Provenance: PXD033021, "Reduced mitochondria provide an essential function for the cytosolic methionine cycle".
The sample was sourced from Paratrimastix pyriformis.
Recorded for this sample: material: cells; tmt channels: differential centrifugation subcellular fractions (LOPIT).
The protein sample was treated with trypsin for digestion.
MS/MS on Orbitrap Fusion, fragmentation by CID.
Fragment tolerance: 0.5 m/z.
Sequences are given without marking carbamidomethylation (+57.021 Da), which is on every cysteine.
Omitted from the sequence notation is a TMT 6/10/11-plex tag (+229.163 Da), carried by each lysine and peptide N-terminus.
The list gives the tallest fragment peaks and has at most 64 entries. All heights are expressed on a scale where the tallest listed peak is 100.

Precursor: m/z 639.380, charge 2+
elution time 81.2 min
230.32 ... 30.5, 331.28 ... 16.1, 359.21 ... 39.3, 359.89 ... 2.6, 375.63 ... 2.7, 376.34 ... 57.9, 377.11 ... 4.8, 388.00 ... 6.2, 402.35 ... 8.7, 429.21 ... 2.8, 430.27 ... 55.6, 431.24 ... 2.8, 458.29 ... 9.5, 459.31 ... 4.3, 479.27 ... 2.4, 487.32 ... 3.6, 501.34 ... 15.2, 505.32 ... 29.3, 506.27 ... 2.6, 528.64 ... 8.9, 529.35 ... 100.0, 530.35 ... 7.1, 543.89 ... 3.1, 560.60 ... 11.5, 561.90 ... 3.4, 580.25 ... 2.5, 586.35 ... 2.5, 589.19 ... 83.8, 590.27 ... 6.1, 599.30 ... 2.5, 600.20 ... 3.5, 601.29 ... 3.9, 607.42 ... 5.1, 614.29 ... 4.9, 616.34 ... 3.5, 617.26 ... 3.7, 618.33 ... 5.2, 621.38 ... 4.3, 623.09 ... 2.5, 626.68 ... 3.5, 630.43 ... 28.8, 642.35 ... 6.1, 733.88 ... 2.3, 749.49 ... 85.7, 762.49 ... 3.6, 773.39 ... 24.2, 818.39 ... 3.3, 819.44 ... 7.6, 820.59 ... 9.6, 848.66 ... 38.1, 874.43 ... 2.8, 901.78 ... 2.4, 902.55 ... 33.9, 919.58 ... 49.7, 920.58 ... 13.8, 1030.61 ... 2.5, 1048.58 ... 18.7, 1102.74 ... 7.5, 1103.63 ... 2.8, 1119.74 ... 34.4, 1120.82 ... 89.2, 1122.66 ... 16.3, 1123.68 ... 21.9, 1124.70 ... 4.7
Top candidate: EAVIMEK (0.50); alternatively EAVLMEK (0.50)
Mass alone cannot separate the I and L versions.
Neutral mass: 1276.745 Da
Peak annotations under the best match: y1+ 376.34 | y2+ 505.32 | y4+ 749.49 | y5+ 848.66 | y6+ 919.58 | b1+ 359.21 | b2+ 430.27 | b3+ 529.35 | b4+ 642.35 | b5+ 773.39 | b6+ 902.55 | y2-H2O+ 487.32 | y3-H2O+ 618.33 | a1+ 331.28 | a2+ 402.35 | a3+ 501.34 | precursor-H2O++ 630.43 | b2+ iso1 431.24 | y2+ iso1 506.27 | b3+ iso1 530.35 | y6+ iso1 920.58